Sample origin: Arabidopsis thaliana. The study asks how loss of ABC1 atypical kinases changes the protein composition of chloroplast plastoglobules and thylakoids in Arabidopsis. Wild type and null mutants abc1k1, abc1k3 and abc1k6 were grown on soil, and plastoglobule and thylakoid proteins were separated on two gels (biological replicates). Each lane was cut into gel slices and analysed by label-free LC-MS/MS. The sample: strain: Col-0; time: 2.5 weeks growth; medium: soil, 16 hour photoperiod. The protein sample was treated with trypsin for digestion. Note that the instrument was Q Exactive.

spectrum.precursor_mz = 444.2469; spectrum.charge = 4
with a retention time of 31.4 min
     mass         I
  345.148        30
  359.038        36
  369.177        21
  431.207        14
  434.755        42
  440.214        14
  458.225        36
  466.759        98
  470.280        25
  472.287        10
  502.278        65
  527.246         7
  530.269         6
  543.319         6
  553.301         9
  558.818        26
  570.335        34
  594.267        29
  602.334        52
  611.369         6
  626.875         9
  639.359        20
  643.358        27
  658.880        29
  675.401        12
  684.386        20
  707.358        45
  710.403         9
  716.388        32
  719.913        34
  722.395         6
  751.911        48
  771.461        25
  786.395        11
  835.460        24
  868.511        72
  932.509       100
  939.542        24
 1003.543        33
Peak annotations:
431.207: y3 +HM[+15.9949]K
594.267: y4 +Y
707.358: y5 +L
835.460: y6 +K
932.509: y7 +P
466.759: y7^2
1003.543: y8 +A
502.278: y8^2
558.818: y9^2 +L
602.334: y10^2 +S
658.880: y11^2 +L
716.388: y12^2 +D
751.911: y13^2 +A
458.225: b5
643.358: y5-CH4SO
868.511: y7-CH4SO
434.755: y7-CH4SO^2
939.542: y8-CH4SO
470.280: y8-CH4SO^2
570.335: y10-CH4SO^2
626.875: y11-CH4SO^2
719.913: y13-CH4SO^2
440.214: b5-H2O
553.301: b6-H2O
Candidate peptides:
1. ISAADLSLAPKLYHM[+15.9949]K, near certain
Modified residues: oxidation on M15
Molecular formula: C80H132N20O23S
Theoretical neutral mass: 1772.9495 Da
Bonds covered: 11 of 15
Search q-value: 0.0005
Order taken from the database: I1-A3, H14-K16